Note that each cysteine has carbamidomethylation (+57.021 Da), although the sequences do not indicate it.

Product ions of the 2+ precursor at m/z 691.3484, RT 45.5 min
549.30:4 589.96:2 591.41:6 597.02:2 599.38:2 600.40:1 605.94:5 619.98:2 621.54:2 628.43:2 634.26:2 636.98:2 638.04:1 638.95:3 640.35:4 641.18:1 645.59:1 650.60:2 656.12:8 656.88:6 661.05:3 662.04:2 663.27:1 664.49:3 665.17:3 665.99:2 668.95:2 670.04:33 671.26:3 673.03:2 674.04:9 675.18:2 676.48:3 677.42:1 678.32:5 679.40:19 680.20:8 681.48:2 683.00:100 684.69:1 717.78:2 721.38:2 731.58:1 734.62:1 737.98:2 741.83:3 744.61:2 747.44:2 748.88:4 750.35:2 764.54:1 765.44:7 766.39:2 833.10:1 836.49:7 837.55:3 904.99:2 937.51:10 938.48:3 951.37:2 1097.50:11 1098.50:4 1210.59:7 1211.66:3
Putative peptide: (carb)-KICTASENFLR 85%
Theoretical neutral mass: 1380.6820 Da
Error: +0.2 ppm
Explained intensity: 21%
Backbone bonds with an ion: 7 of 10
From protein: Neuronal membrane glycoprotein M6-a (Gpm6a, P35802)
Organism: Mus musculus
Measured neutral mass: 1380.682 Da
Order not shown by the fragments: N8-R11
Explained peaks: 549.30 (y4) | 599.38 (b5-H2O) | 605.94 (y10 2+) | 678.32 (y5) | 765.44 (y6) | 766.39 (y6 isotope) | 836.49 (y7) | 837.55 (y7 isotope) | 937.51 (y8) | 938.48 (y8 isotope) | 1097.50 (y9) | 1098.50 (y9 isotope) | 1210.59 (y10) | 1211.66 (y10 isotope)

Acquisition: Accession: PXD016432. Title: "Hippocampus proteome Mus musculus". Organism(s): Mus musculus. The digesting enzyme was trypsin. The instrument in this experiment was Orbitrap Fusion ETD; ions were fragmented by CID. Fragments were measured at unit resolution, so match them within 0.5 m/z.